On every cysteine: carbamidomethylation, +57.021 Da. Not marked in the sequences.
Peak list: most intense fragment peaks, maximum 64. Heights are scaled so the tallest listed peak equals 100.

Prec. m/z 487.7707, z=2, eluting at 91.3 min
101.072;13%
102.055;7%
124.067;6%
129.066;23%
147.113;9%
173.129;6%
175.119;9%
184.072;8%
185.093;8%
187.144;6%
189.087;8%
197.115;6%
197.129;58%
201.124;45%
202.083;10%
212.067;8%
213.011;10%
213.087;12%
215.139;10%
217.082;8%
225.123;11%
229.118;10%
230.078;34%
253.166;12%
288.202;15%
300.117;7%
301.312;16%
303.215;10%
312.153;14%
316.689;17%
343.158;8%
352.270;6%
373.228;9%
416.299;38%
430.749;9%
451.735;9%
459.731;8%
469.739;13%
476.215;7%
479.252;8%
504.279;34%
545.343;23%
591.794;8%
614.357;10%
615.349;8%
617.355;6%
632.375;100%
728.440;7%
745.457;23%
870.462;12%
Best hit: NDISELRK
Chance of being right: 99%
Monoisotopic mass: 973.5193 Da
Bonds covered: 7 of 7
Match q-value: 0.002
Source protein: Biglycan (BGN, P21810)
Location: 100-107
Residues the ladder does not order: none
Fragment assignments: E immonium = 102.055, y1 = 147.113, internal-IS-CO = 173.129, internal-SE-CO = 189.087, internal-IS = 201.124, a2 = 202.083, b2-H2O = 212.067, internal-SE = 217.082, internal-DI = 229.118, b2 = 230.078, y2 = 303.215, y5++ = 316.689, b3 = 343.158, y3 = 416.299, y7++ = 430.749, parent-NH3++ = 479.252, y4 = 545.343, y5-NH3 = 615.349, y5 = 632.375, y6 = 745.457

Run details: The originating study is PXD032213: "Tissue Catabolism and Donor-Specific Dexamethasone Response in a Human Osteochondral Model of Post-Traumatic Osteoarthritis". organism=Homo sapiens. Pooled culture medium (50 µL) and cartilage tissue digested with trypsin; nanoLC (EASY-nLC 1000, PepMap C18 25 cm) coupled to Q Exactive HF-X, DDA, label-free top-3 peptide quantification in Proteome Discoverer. Experimental condition: material: articular cartilage; clinical group: normal (Collins grade 0-1); treatment: no treatment; time: 21 days culture; medium: low-glucose phenol red-free DMEM. The proteins had been digested by trypsin. Acquisition details: instrument Q Exactive HF-X, fragmentation HCD.